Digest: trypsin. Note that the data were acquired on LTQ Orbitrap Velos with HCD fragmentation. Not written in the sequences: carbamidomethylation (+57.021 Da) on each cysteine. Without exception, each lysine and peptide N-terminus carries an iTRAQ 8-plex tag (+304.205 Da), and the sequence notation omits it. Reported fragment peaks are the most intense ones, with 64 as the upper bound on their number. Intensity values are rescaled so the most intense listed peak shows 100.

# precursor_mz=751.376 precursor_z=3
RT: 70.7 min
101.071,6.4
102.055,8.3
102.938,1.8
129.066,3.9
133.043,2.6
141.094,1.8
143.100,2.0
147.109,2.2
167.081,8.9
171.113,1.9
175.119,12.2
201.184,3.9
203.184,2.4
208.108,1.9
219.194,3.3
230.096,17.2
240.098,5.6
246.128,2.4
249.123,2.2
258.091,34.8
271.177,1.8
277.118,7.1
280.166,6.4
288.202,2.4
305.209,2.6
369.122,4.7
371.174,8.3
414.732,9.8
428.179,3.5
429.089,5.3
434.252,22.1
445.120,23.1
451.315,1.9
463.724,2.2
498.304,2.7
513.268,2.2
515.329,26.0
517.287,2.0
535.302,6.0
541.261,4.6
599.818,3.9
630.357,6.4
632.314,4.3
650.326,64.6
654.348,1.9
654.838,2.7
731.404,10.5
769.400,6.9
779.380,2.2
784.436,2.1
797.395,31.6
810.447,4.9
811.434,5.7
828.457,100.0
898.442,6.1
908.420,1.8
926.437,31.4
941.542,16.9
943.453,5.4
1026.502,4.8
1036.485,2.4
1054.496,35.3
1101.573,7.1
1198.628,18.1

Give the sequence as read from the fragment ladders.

For the precursor at m/z 751.376 in charge state 3+, the neutral mass is 2251.106 Da.

y series, C-terminal residue first, counted from water plus a proton (19.018):
y1 175.119: +156.101 = R
y2 288.202: +113.083 = L/I
y4 515.329: +227.127 = possibly A + R, or L/I + N, or Q + V
y5 630.357: +115.028 = D
y6 731.404: +101.047 = T
y7 828.457: +97.053 = P
y8 941.542: +113.085 = L/I
y9 1101.573: +160.031 = C(+57.02)
y10 1198.628: +97.055 = P
Remaining mass between the last y ion and MH+: 1053.49 = residues not identified by this step

Reading the b ions from the N-terminus, with a proton (1.007) as the start:
b1 434.252: +433.245 = E with the terminal +304.21
b2 535.302: +101.050 = T
b3 650.326: +115.024 = D
b4 797.395: +147.069 = F
b5 926.437: +129.042 = E
b6 1054.496: +128.059 = Q

Reading, N- to C-terminus: ETDFEQPCLPTD<gap 227.127>LR (unresolved stretches are given as masses). L is written for L/I.

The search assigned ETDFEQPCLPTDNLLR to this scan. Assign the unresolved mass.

NL weighs 227.127, for the gap of 227.127.
Its calculated mass is 2251.110 Da, and the precursor gives 2251.106.

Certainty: 99%
Annotated peaks: 101.071 = Q immonium; 102.055 = E immonium; 133.043 = C(cam) immonium; 175.119 = y1; 230.096 = internal PC-CO; 249.123 = internal FE-CO; 258.091 = internal PC; 271.177 = y2-NH3; 277.118 = internal FE; 288.202 = y2; 305.209 = tag ion; 371.174 = internal PCL; 414.732 = y7^2+; 428.179 = internal PTDN; 434.252 = b1; 498.304 = y4-NH3; 515.329 = y4; 517.287 = b2-H2O; 535.302 = b2; 541.261 = internal PTDNL; 599.818 = y10^2+; 630.357 = y5; 632.314 = b3-H2O; 650.326 = b3; 654.348 = internal PTDNLL; 654.838 = y11-H2O^2+; 731.404 = y6; 769.400 = a4; 779.380 = b4-H2O; 797.395 = b4; 810.447 = y7-H2O; 811.434 = y7-NH3; 828.457 = y7; 898.442 = a5; 926.437 = b5; 941.542 = y8; 1026.502 = a6; 1036.485 = b6-H2O; 1054.496 = b6; 1101.573 = y9; 1198.628 = y10